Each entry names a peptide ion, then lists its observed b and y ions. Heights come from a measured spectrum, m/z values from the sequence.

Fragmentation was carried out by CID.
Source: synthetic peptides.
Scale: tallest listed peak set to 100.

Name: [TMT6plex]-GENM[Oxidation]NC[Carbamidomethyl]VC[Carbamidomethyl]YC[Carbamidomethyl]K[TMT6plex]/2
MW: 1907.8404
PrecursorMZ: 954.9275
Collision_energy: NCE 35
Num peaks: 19
287.192 4 b1
376.276 23 y1
416.234 32 b2
530.277 30 b3
536.306 42 y2
677.313 8 b4
699.370 49 y3
791.356 12 b5
859.400 100 y4
958.469 21 y5
1050.455 21 b7
1118.499 33 y6
1210.485 15 b8
1232.542 36 y7
1373.549 12 b9
1379.578 7 y8
1493.621 16 y9
1533.579 10 b10
1622.663 1 y10

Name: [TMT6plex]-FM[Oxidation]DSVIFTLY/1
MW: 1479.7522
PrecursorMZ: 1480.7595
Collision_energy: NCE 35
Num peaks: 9
524.274 3 b2
639.301 40 b3
726.333 12 b4
825.401 52 b5
938.485 96 b6
1085.554 100 b7
1104.528 26 y9
1186.602 74 b8
1299.686 97 b9

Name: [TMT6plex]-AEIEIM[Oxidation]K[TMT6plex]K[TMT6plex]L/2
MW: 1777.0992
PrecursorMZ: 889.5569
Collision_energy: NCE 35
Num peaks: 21
301.207 14 b1
430.250 46 b2
489.360 16 y2
497.330 2 y4++
543.334 26 b3
553.872 10 y5++
618.393 4 y6++
645.381 8 b7++
672.377 66 b4
674.936 18 y7++
739.457 12 y8++
785.461 40 b5
824.010 100 b8++
846.618 26 y3
932.496 8 b6
993.653 14 y4
1106.737 24 y5
1235.780 18 y6
1289.754 8 b7
1348.864 14 y7
1477.906 6 y8